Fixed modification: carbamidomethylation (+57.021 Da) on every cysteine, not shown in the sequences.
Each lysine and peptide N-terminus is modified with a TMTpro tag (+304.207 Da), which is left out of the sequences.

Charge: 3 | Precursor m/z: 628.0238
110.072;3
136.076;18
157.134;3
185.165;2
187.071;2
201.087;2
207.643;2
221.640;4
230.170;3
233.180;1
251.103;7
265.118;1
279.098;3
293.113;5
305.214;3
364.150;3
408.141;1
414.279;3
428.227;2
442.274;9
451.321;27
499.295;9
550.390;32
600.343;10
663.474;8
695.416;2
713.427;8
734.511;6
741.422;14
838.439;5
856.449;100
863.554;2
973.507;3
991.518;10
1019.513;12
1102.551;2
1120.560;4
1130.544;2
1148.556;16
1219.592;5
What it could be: {"HGEIDYEAIVK": 0.99}
Formula: C73[13C]14H138N16[15N]4O25
Precursor mass error: +0.1 ppm
Explained intensity: 95%
Backbone bonds with an ion: 9 of 10
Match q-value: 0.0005
Residues whose order the peaks leave open: E3-I4
Ions assigned: 110.072 immonium H, 136.076 immonium Y, 187.071 internal-GE, 201.087 internal-EA, 221.640 b1++, 251.103 internal-DY-CO, 265.118 internal-YE-CO, 279.098 internal-DY, 293.113 internal-YE, 305.214 tag ion, 364.150 internal-YEA, 408.141 internal-DYE, 414.279 a1+, 442.274 b1+, 451.321 y1+, 499.295 b2+, 550.390 y2+, 600.343 a3+, 663.474 y3+, 713.427 a4+, 734.511 y4+, 741.422 b4+, 838.439 b5-H2O+, 856.449 b5+, 863.554 y5+, 991.518 a6+, 1019.513 b6+, 1120.560 a7+, 1130.544 b7-H2O+, 1148.556 b7+, 1219.592 b8+

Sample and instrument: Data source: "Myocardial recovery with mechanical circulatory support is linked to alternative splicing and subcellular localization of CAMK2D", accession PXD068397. Sample from Homo sapiens. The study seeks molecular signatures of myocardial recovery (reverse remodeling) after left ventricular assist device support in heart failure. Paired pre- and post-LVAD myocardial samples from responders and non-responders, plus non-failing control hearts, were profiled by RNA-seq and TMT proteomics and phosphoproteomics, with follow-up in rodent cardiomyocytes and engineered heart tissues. Enzyme used for proteolysis: trypsin. Mass spectrometer: Q Exactive HF-X. Where isotope peaks gave a fragment's charge, it was converted to its singly charged m/z.